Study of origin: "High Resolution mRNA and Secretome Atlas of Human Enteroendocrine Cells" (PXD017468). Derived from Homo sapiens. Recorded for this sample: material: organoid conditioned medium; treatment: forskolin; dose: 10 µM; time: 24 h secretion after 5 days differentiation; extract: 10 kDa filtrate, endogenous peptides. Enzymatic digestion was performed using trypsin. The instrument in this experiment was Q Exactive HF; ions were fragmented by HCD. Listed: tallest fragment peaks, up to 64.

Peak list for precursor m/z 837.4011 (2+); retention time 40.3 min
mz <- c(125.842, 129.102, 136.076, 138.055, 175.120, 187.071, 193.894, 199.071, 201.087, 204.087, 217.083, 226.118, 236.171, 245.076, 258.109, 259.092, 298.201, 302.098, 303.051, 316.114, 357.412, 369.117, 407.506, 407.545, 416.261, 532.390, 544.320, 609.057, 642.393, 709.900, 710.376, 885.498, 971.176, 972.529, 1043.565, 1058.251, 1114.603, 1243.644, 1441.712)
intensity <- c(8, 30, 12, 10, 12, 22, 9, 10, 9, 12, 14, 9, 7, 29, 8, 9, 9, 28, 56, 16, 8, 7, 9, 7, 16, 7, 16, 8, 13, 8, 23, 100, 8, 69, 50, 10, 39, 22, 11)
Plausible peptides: {"DEGEEAASPMLQIQR": "99%"}
Mods: none
Formula: C68H112N20O27S
Theoretical neutral mass: 1672.7726 Da
Share of listed intensity explained: 60%
Backbone bonds with an ion: 10 of 14
Taxon: Homo sapiens
Peptide ends: one end was not made by the enzyme
Marked peaks:
175.120  y1
416.261  y3
544.320  y4
885.498  y7
972.529  y8
1043.565  y9
1114.603  y10
1243.644  y11
245.076  b2
302.098  b3
217.083  a2
187.071  int. EG
201.087  int. EA
259.092  int. EE
316.114  int. EGE